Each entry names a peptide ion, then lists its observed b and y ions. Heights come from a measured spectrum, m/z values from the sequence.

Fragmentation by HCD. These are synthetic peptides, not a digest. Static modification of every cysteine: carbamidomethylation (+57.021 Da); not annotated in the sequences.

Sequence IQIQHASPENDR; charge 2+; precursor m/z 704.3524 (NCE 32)
[175.119,440] <y1>, [242.150,999] <b2>, [355.234,200] <b3>, [404.189,110] <y3>
[463.210,400] <y8 2+>, [483.293,110] <b4>, [527.239,50] <y9 2+>, [533.231,50] <y4>
[583.781,260] <y10 2+>, [620.352,150] <b5>, [630.284,490] <y5>, [647.810,150] <y11 2+>
[691.389,200] <b6>, [717.316,699] <y6>, [778.421,90] <b7>, [788.353,779] <y7>
[925.412,909] <y8>, [1053.471,410] <y9>, [1166.555,410] <y10>

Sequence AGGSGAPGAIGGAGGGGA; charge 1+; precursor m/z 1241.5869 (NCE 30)
[318.141,30] <y5>, [330.141,40] <b5>, [401.178,110] <b6>, [446.199,40] <y7>
[498.231,40] <b7>, [503.221,100] <y8>, [555.252,40] <b8>, [616.305,60] <y9>
[626.289,90] <b9>, [739.373,110] <b10>, [796.395,70] <b11>, [841.416,999] <y12>
[1038.496,30] <b15>

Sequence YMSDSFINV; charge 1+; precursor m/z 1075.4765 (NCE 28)
[232.129,310] <y2>, [295.111,360] <b2>, [345.213,170] <y3>, [382.143,220] <b3>
[497.170,809] <b4>, [584.202,360] <b5>, [731.271,999] <b6>, [844.355,589] <b7>
[958.398,200] <b8>

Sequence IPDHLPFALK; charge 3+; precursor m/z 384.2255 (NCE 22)
[147.113,40] <y1>, [260.197,20] <y2>, [288.181,110] <y5 2+>, [331.234,20] <y3>
[413.253,130] <y7 2+>, [463.230,150] <b4>, [470.766,70] <y8 2+>, [478.302,20] <y4>
[519.293,999] <y9 2+>, [575.355,180] <y5>, [688.439,30] <y6>, [825.498,20] <y7>
[891.472,20] <b8>

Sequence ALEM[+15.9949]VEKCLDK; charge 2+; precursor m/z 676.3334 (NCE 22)
[147.113,549] <y1>, [185.128,240] <b2>, [262.140,410] <y2>, [314.171,160] <b3>
[375.224,80] <y3>, [461.206,180] <b4>, [519.752,390] <y8 2+>, [535.254,230] <y4>
[560.275,180] <b5>, [584.273,999] <y9 2+>, [603.281,160] <b10 2+>, [640.815,270] <y10 2+>
[663.349,420] <y5>, [689.317,270] <b6>, [792.392,320] <y6>, [817.412,70] <b7>
[891.460,220] <y7>, [977.443,70] <b8>, [1038.496,140] <y8>, [1090.527,200] <b9>
[1167.538,160] <y9>, [1205.554,480] <b10>

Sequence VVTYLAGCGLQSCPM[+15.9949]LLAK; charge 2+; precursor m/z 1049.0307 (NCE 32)
[147.113,150] <y1>, [199.144,430] <b2>, [218.150,350] <y2>, [300.192,599] <b3>
[331.234,280] <y3>, [444.318,150] <y4>, [463.255,180] <b4>, [576.339,170] <b5>
[647.376,90] <b6>, [688.406,999] <y6>, [704.398,50] <b7>, [848.437,230] <y7>
[864.428,30] <b8>, [921.450,50] <b9>, [935.469,509] <y8>, [1063.527,340] <y9>
[1176.612,110] <y10>, [1233.633,420] <y11>, [1393.664,200] <y12>, [1450.685,679] <y13>
[1521.722,480] <y14>, [1634.806,140] <y15>

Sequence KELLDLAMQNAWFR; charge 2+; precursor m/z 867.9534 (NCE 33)
[175.119,400] <y1>, [258.145,330] <b2>, [322.187,190] <y2>, [371.229,549] <b3>
[484.313,300] <b4>, [508.267,170] <y3>, [579.304,140] <y4>, [599.340,420] <b5>
[693.347,250] <y5>, [712.424,160] <b6>, [783.461,140] <b7>, [821.405,410] <y6>
[914.502,50] <b8>, [952.446,689] <y7>, [1023.483,999] <y8>, [1042.560,30] <b9>
[1136.567,729] <y9>, [1227.640,20] <b11>, [1251.594,829] <y10>, [1364.678,380] <y11>
[1477.762,210] <y12>, [1606.805,60] <y13>

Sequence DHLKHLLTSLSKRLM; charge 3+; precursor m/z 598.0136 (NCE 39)
[150.058,110] <y1>, [253.093,999] <b2>, [316.169,30] <b5 2+>, [317.689,40] <y5 2+>
[366.177,290] <b3>, [372.711,210] <b6 2+>, [374.231,60] <y6 2+>, [417.747,60] <y7 2+>
[419.243,80] <y3>, [429.253,110] <b7 2+>, [468.271,100] <y8 2+>, [479.777,30] <b8 2+>
[494.272,80] <b4>, [523.293,30] <b9 2+>, [524.813,30] <y9 2+>, [547.338,100] <y4>
[631.331,30] <b5>, [634.370,569] <y5>, [649.884,140] <y11 2+>, [713.932,80] <y12 2+>
[744.415,130] <b6>, [747.455,230] <y6>, [770.474,60] <y13 2+>, [834.487,539] <y7>
[935.534,739] <y8>, [1048.618,310] <y9>, [1161.702,120] <y10>

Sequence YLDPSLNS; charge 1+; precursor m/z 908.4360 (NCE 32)
[220.093,110] <y2>, [277.155,150] <b2>, [333.177,100] <y3>, [392.182,450] <b3>
[420.209,60] <y4>, [517.262,999] <y5>, [576.266,200] <b5>, [632.289,90] <y6>
[689.350,220] <b6>, [803.393,100] <b7>

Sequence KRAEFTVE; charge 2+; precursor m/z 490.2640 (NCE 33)
[148.060,999] <y1>, [247.129,449] <y2>, [285.203,56] <b2>, [316.679,56] <b5 2+>
[356.240,22] <b3>, [367.203,270] <b6 2+>, [416.737,213] <b7 2+>, [485.283,270] <b4>
[632.352,337] <b5>, [733.399,977] <b6>, [832.468,337] <b7>, [851.426,34] <y7>

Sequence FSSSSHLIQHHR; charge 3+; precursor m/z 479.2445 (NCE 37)
[175.119,500] <y1>, [225.122,30] <y3 2+>, [235.108,120] <b2>, [312.178,370] <y2>
[317.135,20] <b6 2+>, [402.235,50] <y6 2+>, [449.237,390] <y3>, [470.765,280] <y7 2+>
[514.281,130] <y8 2+>, [557.797,120] <y9 2+>, [577.295,629] <y4>, [601.313,170] <y10 2+>
[633.263,30] <b6>, [644.829,320] <y11 2+>, [690.379,999] <y5>, [803.464,789] <y6>
[940.522,160] <y7>, [1027.554,60] <y8>, [1114.586,40] <y9>

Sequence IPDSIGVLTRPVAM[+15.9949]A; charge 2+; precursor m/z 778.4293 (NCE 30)
[211.144,190] <b2>, [237.090,110] <y2>, [308.127,140] <y3>, [326.171,200] <b3>
[413.203,410] <b4>, [504.249,160] <y5>, [526.287,150] <b5>, [583.309,80] <b6>
[660.350,140] <y6>, [682.377,200] <b7>, [721.887,559] <y14 2+>, [733.905,70] <b14 2+>
[761.397,350] <y7>, [795.461,50] <b8>, [874.482,619] <y8>, [973.550,200] <y9>
[1030.571,999] <y10>, [1052.610,90] <b10>, [1143.655,150] <y11>, [1230.688,100] <y12>
[1345.714,170] <y13>, [1442.767,50] <y14>